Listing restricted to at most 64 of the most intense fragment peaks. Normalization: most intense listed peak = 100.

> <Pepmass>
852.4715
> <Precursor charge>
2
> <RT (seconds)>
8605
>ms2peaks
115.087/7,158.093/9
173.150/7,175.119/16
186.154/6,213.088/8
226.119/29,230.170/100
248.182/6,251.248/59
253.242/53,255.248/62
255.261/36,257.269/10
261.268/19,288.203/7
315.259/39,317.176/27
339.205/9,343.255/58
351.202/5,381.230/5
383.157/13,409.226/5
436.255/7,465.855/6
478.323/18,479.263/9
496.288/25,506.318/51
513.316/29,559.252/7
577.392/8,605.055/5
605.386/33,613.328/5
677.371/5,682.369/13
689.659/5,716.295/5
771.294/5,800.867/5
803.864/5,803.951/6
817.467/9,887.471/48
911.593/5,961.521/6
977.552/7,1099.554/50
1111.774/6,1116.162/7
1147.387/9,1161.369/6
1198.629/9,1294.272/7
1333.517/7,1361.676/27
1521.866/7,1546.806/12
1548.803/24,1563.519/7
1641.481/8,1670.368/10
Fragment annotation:
mz,ion
175.119,y1
288.203,y2
513.316,y4
887.471,y7
1099.554,y9
1198.629,y10
1361.676,y11
343.255,b1
506.318,b2
605.386,b3
817.467,b5
158.093,y1-NH3
496.288,y4-NH3
682.369,y5-NH3
315.259,a1
478.323,a2
577.392,a3
213.088,internal-PD
226.119,internal-PQ
339.205,internal-PQI
230.170,cleaved tag
Top hit: (+229.16)-LYVPDSTWPQIR
ID confidence: confident
Mods: a TMT 6/10/11-plex tag on the N-terminus
Molecular formula: C77[13C]4H123N18[15N]O21
Precursor mass error: +2.3 ppm
Cleavages seen: 7 of 11
Observed mass: 1702.928 Da

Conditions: Species of origin: Cyprinodon variegatus. The sample: run type: fraction series; material: liver; sex: male; TMT mix: 5 ethinyl estradiol 100 ng/L pools and 5 solvent control (DMSO) pools; time: 7 days exposure. The protease used was trypsin. Acquired on LTQ Orbitrap Elite.